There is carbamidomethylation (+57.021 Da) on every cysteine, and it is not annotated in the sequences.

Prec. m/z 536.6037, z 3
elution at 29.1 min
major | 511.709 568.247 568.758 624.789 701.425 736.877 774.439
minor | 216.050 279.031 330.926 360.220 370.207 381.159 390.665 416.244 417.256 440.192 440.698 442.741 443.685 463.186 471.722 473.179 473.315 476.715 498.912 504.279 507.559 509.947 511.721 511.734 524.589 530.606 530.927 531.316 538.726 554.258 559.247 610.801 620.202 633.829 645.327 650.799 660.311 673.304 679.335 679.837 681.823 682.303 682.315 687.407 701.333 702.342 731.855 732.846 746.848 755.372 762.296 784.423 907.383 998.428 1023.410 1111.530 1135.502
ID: HLREY[Phospho]QDLLNVK
Probability: 99%
Formula: C68H111N20O23P; Calculated mass: 1606.7869 Da; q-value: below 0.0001; Precursor neutral mass: 1606.789 Da
Ion assignments: y(3) 360.220; y(4) 473.315; y(6) 701.425; y(10)²⁺ 679.335; b(6) 907.383; b(7)²⁺ 511.709; b(8) 1135.502; b(8)²⁺ 568.247; b(9)²⁺ 624.789; b(10)²⁺ 681.823; b(5)-NH3 762.296; b(5)-H2O²⁺ 381.159; b(8)-H2O²⁺ 559.247; b(10)-NH3²⁺ 673.304; precursor-H2O³⁺ 530.606; precursor-NH3³⁺ 530.927; y(10)²⁺+i 679.837

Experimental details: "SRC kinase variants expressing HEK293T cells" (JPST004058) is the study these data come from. Species sampled: Homo sapiens. Conditions of this sample: strain: HEK293T; material: cell lysate; extract: TiO2 phosphopeptide enrichment. Protein cleavage by trypsin.